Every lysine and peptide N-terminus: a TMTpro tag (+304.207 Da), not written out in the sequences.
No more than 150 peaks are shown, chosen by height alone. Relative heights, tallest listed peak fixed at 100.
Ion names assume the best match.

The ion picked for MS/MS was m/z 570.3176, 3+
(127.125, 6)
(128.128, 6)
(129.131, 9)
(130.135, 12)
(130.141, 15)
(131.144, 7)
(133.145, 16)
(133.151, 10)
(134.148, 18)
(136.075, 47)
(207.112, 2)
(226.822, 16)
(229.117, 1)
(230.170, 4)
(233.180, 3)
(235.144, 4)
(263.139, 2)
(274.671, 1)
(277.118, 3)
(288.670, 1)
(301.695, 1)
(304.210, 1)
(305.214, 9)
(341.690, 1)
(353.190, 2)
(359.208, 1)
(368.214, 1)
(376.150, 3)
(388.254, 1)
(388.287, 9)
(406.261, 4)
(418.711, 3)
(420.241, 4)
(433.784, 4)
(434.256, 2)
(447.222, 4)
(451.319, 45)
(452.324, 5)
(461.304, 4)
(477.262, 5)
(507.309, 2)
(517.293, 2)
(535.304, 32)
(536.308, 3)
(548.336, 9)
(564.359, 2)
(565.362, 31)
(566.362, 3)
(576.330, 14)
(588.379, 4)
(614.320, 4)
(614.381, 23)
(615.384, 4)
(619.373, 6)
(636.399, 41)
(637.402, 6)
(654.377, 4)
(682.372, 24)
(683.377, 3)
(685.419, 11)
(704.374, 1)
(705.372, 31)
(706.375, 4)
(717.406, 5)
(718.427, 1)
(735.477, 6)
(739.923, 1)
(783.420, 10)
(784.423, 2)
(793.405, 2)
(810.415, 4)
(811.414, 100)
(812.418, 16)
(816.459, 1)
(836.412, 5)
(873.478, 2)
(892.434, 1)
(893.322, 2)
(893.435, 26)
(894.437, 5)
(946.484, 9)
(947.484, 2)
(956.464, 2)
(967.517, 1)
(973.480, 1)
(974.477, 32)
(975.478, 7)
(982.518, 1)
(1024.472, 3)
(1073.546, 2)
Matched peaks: tag reporter (127.125); tag reporter (128.128); tag reporter (129.131); tag reporter (130.135); tag reporter (130.141); tag reporter (131.144); tag reporter (133.145); tag reporter (133.151); tag reporter (134.148); imm. Y (136.075); internal YV-CO (235.144); internal YV (263.139); y2-NH3++ (274.671); internal EF (277.118); intact tag (305.214); b1 (406.261); y1 (451.319); y1 isotope (452.324); a2 (507.309); b2-H2O (517.293); b2 (535.304); b2 isotope (536.308); y2-NH3 (548.336); y2 (565.362); y2 isotope (566.362); y3-NH3 (619.373); y3 (636.399); y3 isotope (637.402); a3 (654.377); b3 (682.372); b3 isotope (683.377); a4 (783.420); a4 isotope (784.423); b4-H2O (793.405); b4 (811.414); b4 isotope (812.418); a5 (946.484); a5 isotope (947.484); b5-H2O (956.464); b5 (974.477); b5 isotope (975.478); b6 (1073.546)
Best candidate: TEFEYVANK
Conf.: 99%
Modified residues: only the fixed ones
Elemental formula: C66[13C]14H123N13[15N]4O23
Calculated monoisotopic mass: 1707.9329 Da
Intensity explained: 71%
Bonds covered: 8 of 8
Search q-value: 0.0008
Protein: LPS biosynthesis protein WbpG (wbpG, Q6MME4)
Order taken from the database: none
Probable second peptide in the scan: DGVEMGMAYK, charge 3, m/z 570.30; its peaks: b2 (477.262); b3 (576.330); y2 (614.381); y3 (685.419); b4 (705.372); y4 (816.459); b5 (836.412); y5 (873.478); b6 (893.435); b7 (1024.472)

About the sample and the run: Sample source (organism): Bdellovibrio bacteriovorus HD100. Sample conditions: strain: HD100 and K-12 MG1655; material: cell pellet; genotype: wild type; medium: Ca/HEPES buffer. Digested with trypsin. The instrument in this experiment was Orbitrap Fusion Lumos.